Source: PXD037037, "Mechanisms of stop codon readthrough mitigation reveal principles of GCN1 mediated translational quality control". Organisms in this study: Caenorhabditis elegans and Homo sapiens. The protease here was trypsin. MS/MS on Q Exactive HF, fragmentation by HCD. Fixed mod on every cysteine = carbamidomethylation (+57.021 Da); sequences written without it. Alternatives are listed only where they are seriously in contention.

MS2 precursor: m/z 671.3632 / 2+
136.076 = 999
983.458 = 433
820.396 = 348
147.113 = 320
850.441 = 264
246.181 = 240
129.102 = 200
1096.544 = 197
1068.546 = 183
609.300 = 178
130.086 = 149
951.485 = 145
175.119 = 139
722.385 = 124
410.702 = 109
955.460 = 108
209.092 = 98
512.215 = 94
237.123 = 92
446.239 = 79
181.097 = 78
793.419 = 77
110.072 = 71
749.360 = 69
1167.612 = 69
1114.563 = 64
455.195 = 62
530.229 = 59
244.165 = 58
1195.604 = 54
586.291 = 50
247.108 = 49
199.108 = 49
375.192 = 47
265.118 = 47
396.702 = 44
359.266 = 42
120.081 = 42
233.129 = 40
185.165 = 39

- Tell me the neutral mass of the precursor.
  Evaluating 2 × (m/z − 1.00728) gives 1340.712 Da.

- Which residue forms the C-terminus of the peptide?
  That is lysine (K).

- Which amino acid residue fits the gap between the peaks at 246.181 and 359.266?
  A residue mass of 113.084, that of leucine or isoleucine (L/I), matches the observed gap of 113.085.

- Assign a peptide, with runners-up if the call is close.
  {"NRDTVYAYIVK": 0.99}

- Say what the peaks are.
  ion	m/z
y1	147.113
y2	246.181
y3	359.266
b5	586.291
b6	749.360
b7	820.396
b7++	410.702
b8	983.458
b9	1096.544
b10	1195.604
y1-H2O	129.102
y1-NH3	130.086
a8	955.460
a9	1068.546
a10	1167.612
Y immonium	136.076
Another precursor seems to contribute: EPYTGAIYAAER (2+), giving y1 175.119, y4 446.239, y5 609.300, y6 722.385, y7 793.419, y8 850.441, y9 951.485